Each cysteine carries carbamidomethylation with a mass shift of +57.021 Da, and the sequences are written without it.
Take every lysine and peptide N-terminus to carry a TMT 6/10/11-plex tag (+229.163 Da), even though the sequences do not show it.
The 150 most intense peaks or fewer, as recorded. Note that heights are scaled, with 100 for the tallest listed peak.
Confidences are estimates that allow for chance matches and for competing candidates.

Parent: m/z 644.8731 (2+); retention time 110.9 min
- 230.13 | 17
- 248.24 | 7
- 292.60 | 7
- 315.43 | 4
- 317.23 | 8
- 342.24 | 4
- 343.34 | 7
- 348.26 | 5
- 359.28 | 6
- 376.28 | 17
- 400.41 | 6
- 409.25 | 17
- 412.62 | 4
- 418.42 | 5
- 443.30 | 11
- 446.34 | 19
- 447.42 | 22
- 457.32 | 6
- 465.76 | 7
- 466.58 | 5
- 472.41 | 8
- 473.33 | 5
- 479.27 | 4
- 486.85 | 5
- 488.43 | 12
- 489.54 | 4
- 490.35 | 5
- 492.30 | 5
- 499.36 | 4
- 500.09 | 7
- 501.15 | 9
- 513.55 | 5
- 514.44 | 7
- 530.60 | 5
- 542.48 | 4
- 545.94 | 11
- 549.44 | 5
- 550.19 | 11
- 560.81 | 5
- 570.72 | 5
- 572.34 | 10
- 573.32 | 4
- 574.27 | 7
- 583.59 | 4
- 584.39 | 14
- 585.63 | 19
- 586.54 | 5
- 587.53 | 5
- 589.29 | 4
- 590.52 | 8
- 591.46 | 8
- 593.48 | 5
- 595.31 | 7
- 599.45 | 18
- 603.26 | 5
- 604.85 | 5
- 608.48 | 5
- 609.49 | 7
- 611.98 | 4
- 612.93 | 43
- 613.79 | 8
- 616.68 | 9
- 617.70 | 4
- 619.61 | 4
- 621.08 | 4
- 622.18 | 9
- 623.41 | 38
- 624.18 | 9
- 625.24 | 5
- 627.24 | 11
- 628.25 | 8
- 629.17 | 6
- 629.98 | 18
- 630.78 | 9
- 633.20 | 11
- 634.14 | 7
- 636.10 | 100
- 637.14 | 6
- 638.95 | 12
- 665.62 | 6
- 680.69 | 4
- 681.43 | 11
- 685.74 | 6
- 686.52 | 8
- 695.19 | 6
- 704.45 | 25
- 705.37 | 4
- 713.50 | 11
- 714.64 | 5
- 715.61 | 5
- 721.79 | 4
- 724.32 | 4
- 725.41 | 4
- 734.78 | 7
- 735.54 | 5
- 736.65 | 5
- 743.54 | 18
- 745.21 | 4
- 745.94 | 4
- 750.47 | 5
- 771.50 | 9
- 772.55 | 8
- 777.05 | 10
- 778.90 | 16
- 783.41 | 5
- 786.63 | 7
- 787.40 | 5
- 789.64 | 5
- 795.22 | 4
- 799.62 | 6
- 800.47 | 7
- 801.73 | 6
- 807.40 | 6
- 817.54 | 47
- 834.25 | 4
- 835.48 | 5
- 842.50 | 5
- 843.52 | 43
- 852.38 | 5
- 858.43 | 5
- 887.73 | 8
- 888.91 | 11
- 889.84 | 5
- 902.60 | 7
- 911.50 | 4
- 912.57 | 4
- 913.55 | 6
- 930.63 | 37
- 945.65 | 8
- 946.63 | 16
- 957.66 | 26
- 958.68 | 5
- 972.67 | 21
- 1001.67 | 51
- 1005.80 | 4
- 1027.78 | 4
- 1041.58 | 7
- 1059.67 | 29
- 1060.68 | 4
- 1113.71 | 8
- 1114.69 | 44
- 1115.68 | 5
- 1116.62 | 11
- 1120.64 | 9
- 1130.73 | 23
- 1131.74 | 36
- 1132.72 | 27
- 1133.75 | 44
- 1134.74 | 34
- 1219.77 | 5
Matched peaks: 317.23 b1 | 359.28 y3 | 418.42 a2 | 446.34 b2 | 472.41 y4 | 572.34 b4-H2O | 573.32 b4-H2O+i | 585.63 y5 | 586.54 y5+i | 590.52 b4 | 636.10 precursor-H2O²⁺ | 686.52 b5-H2O | 704.45 b5 | 705.37 b5+i | 786.63 y7 | 800.47 b6-NH3 | 817.54 b6 | 843.52 y8 | 912.57 b7-H2O | 913.55 b7-NH3 | 930.63 b7 | 972.67 y9 | 1001.67 b8 | 1114.69 b9 | 1115.68 b9+i
Proposed peptide: SEGSNLLAIR 0.99
PTMs: only the fixed ones | Elemental formula: C52[13C]4H98N15[15N]O18 | Theoretical neutral mass: 1287.7350 Da | Bond coverage: 9 of 9 | Protein: Secretory phospholipase A2 receptor (Pla2r1, Q62028)

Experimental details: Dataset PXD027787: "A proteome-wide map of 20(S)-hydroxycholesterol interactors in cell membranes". The sample derives from Mus musculus. Experimental condition: strain: NIH3T3; material: cell lysate; extract: biotinylated 20(S)-hydroxycholesterol probe pulldown; method: TMT10plex labelling, real-time search. Digest: trypsin. Fragmented by CID. Fragment m/z values are accurate only to about 0.5.